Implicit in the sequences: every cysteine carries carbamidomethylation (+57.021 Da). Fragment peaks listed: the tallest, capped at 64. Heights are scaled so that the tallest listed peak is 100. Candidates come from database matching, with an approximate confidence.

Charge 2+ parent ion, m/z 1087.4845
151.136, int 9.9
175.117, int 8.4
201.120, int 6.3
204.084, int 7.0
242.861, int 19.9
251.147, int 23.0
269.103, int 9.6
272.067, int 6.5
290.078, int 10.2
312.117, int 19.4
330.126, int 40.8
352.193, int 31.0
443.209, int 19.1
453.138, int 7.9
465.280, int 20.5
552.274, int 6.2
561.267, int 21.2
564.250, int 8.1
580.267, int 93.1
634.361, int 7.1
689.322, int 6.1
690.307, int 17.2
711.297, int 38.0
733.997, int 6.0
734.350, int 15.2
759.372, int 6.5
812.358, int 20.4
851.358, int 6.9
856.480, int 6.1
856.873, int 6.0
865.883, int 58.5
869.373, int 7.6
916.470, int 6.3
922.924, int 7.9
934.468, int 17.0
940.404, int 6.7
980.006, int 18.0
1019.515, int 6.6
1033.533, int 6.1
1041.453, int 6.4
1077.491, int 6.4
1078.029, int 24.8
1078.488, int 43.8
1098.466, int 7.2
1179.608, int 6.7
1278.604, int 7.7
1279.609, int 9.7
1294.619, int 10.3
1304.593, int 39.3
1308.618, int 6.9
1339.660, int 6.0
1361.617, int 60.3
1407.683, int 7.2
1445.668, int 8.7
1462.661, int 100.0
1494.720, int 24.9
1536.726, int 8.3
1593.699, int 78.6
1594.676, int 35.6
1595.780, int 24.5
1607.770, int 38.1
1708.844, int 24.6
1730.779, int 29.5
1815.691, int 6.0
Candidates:
1. [+43.0058]-ASEIHMTGPMCLIENTNGR (99%)
Elemental formula: C87H144N28O31S3 | Error: -7.8 ppm | Share of listed intensity explained: 32% | Protein match: Guanylate-binding protein 1 (GBP1, P32455) | Organism: Homo sapiens | Observed mass: 2172.954 Da | Order not fixed by the main ion series: A1-I4, P9-M10, N15-G18
Assignments:
175.12,y1
561.27,y5
690.31,y6
916.47,y8
1304.59,y11
1361.62,y12
1462.66,y13
1593.70,y14
865.88,y15 2+
1098.47,b10
856.87,y15-H2O 2+

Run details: Origin (species): Homo sapiens. The sample: strain: HCA2-hTert; material: primary fibroblasts; genotype: wild type; treatment: heavy SILAC labeling (13C6 Arg, 13C6 Lys); time: 4 days of labeling; medium: SILAC MEM with 15% dialyzed FBS; setting: confluent quiescent culture; fraction: 5. Proteins were digested with trypsin. The spectra were recorded with HCD fragmentation.